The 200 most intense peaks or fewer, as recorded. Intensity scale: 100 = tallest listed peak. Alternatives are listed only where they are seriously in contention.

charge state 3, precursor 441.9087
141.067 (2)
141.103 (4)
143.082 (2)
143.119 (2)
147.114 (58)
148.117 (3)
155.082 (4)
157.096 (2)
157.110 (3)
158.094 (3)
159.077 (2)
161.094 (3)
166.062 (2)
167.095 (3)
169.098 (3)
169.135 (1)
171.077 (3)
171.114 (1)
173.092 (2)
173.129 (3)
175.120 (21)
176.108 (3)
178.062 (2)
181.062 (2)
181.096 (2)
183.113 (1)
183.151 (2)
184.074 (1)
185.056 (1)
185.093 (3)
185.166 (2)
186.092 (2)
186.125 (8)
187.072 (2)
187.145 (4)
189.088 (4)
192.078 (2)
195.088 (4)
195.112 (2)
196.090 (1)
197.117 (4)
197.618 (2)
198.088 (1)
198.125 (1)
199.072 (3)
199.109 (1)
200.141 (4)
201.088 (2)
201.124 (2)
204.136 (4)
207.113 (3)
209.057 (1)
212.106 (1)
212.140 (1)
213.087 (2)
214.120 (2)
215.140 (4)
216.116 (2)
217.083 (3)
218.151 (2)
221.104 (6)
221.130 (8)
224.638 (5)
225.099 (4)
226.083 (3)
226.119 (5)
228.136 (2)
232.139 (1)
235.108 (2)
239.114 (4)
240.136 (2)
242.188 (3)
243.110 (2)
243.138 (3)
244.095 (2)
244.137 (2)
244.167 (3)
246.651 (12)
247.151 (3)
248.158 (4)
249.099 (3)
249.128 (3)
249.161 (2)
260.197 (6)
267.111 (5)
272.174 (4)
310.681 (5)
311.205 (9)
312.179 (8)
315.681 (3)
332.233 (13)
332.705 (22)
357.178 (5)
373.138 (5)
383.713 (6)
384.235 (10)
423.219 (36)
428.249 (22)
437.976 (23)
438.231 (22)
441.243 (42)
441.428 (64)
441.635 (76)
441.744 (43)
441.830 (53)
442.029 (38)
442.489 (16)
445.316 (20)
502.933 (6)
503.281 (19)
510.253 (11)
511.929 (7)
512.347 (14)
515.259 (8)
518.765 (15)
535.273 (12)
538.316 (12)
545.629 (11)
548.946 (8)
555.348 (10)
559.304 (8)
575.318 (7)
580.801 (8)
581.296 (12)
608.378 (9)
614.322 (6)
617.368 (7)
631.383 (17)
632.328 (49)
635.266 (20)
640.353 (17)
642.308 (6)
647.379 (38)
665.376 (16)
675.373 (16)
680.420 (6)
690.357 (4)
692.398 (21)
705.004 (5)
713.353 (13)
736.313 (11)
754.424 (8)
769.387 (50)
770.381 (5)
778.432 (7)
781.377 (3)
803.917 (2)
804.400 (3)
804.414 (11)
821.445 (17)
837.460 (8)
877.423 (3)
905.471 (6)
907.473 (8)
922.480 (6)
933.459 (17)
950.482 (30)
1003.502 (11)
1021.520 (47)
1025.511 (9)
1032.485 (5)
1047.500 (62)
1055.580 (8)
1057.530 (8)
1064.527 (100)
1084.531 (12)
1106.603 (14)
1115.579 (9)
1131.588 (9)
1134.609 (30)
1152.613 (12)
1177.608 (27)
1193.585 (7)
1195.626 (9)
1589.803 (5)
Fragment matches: 147.11 y1, 148.12 y1 isotope, 242.19 y2-H2O, 243.14 y4-H2O++, 260.20 y2, 357.18 internal ENL, 373.14 internal EEN, 384.24 b3, 503.28 y4, 518.77 y8-H2O++, 538.32 b4-NH3, 580.80 b9-NH3++, 614.32 y5-H2O, 632.33 y5, 675.37 b5-NH3, 692.40 b5, 769.39 y6, 804.41 b6-NH3, 821.45 b6, 922.48 y7-H2O, 933.46 b7-NH3, 950.48 b7, 1047.50 b8-NH3, 1064.53 b8, 1177.61 b9
Candidate peptides:
  RLNK(+43.01)HEENLK, strong, 85%
Modified residues: carbamylation on K4
Monoisotopic mass: 1322.7055 Da
Explained intensity: 30%
Backbone bonds with an ion: 7 of 9
Species: Homo sapiens
Observed mass: 1322.704 Da
Stretches of unproven order: R1-N3

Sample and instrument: Sample: Homo sapiens. The enzyme used for digestion was trypsin. The spectra were recorded on Orbitrap Exploris 480. Fragments with a clear isotope pattern were recalculated as singly charged ions.